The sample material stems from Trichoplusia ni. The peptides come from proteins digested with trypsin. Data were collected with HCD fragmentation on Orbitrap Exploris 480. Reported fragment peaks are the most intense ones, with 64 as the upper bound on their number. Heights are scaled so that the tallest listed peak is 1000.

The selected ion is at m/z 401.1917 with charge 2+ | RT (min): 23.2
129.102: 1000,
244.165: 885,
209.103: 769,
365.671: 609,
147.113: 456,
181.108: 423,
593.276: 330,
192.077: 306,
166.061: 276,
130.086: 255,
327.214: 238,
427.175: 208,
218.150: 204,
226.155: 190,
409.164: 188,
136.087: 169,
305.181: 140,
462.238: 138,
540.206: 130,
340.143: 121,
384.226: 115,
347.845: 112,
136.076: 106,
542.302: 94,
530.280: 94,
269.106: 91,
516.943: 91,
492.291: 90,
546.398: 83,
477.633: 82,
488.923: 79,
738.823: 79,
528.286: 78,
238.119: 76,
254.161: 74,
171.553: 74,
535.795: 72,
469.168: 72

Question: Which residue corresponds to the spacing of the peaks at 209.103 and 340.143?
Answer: The residue matching the gap of 131.040 is methionine (M), residue mass 131.040.

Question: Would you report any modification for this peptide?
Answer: No, none to report.

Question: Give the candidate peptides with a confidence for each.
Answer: AHMSMPK
Confidence: secure, 99%

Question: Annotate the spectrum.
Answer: 147.113 [y_1] | 244.165 [y_2] | 462.238 [y_4] | 593.276 [y_5] | 365.671 [y_6(2+)] | 209.103 [b_2] | 340.143 [b_3] | 427.175 [b_4] | 129.102 [y_1-H2O] | 130.086 [y_1-NH3] | 226.155 [y_2-H2O] | 409.164 [b_4-H2O] | 540.206 [b_5-H2O] | 181.108 [a_2] | 269.106 [internal-HM]

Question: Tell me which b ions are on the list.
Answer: b2, b3 and b4.

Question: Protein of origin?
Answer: Uncharacterized protein LOC113501910 isoform X1 (LOC113501910, A0A7E5WED3), residues 381 to 387.